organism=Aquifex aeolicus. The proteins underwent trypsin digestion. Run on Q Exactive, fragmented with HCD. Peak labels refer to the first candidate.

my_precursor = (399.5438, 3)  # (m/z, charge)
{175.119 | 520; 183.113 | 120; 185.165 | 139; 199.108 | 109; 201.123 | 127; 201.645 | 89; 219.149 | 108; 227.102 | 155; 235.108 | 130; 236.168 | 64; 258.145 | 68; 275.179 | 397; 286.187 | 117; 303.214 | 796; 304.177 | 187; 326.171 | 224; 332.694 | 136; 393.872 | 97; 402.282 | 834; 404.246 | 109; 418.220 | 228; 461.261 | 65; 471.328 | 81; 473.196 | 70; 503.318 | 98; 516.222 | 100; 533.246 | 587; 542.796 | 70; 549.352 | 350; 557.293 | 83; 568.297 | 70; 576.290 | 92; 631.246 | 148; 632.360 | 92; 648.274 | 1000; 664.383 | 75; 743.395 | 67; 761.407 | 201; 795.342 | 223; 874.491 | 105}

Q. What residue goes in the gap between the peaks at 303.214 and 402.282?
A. Between the peaks lies a gap of 99.068, matching valine (V), for which the residue mass is 99.068.

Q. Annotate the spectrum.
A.
| m/z | ion |
|---|---|
| 175.119 | y1 |
| 303.214 | y2 |
| 402.282 | y3 |
| 201.645 | y3++ |
| 549.352 | y4 |
| 275.179 | y4++ |
| 664.383 | y5 |
| 332.694 | y5++ |
| 304.177 | b2 |
| 418.220 | b3 |
| 533.246 | b4 |
| 648.274 | b5 |
| 795.342 | b6 |
| 286.187 | y2-NH3 |
| 516.222 | b4-NH3 |
| 631.246 | b5-NH3 |
| 393.872 | parent-NH3+++ |

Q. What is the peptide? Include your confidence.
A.
1. RFNDDFVKR | 99%

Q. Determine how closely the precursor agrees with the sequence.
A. Computed m/z 399.5439, giving -0.2 ppm error.

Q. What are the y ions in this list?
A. y1, y2, y3, y4 and y5.